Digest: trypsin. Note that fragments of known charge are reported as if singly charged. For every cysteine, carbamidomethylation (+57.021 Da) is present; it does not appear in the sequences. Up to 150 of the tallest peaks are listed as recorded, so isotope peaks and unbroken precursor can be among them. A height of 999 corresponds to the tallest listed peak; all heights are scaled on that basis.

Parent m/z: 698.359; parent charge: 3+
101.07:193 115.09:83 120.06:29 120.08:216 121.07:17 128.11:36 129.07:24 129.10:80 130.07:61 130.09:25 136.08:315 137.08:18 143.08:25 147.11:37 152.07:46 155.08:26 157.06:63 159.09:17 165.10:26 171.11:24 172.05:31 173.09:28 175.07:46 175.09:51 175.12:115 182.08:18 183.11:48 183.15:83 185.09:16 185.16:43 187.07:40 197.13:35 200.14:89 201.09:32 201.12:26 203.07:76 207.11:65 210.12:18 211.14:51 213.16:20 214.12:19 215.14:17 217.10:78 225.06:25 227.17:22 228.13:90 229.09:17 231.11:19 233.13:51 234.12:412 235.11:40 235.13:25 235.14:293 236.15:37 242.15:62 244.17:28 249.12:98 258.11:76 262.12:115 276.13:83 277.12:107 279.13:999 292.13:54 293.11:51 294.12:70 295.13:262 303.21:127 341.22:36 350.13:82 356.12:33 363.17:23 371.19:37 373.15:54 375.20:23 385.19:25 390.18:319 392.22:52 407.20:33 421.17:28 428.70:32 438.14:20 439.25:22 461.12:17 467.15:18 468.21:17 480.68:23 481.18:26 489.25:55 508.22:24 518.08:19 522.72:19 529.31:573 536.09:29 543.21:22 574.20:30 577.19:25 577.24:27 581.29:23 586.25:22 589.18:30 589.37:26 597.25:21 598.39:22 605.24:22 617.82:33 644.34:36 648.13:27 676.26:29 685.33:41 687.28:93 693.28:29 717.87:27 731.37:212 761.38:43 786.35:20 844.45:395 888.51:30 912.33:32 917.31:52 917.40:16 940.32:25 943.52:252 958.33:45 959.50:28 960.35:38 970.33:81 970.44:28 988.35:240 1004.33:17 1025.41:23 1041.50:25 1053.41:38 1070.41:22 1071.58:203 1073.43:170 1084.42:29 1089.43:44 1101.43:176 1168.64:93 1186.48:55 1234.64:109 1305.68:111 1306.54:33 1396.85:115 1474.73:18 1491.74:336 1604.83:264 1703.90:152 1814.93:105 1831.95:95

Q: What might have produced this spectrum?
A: NFQVLGEAYQVLSDPEKR
Confidence: very strong, 99%
Close rivals: none found

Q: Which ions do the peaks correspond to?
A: 175.12: y1; 303.21: y2; 529.31: y4; 644.34: y5; 731.37: y6; 844.45: y7; 943.52: y8; 1071.58: y9; 1234.64: y10; 617.82: y10 2+; 1305.68: y11; 717.87: y12 2+; 1491.74: y13; 1604.83: y14; 1703.90: y15; 1831.95: y16; 262.12: b2; 390.18: b3; 489.25: b4; 1474.73: y13-NH3; 1814.93: y16-NH3; 373.15: b3-NH3; 234.12: a2; 171.11: internal LG; 173.09: internal EA-CO; 175.07: internal SD-CO; 183.11: internal LS-H2O; 185.16: internal VL-CO; 187.07: internal GE; 200.14: internal QV-CO; 201.09: internal EA; 201.12: internal LS; 203.07: internal SD; 207.11: internal AY-CO; 213.16: internal VL; 228.13: internal QV; 235.11: internal AY; 258.11: internal GEA; 276.13: internal FQ; 292.13: internal YQ; 341.22: internal QVL; 363.17: internal AYQ; 371.19: internal LGEA; 375.20: internal FQV; 421.17: internal GEAY; 101.07: Q immonium; 120.08: F immonium; 136.08: Y immonium; 137.08: Y immonium iso1; 235.13: a2 iso1

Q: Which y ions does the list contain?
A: y1, y2, y4, y5, y6, y7, y8, y9, y10, y11, y12, y13, y14, y15 and y16.

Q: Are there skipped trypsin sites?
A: 1, located after K17.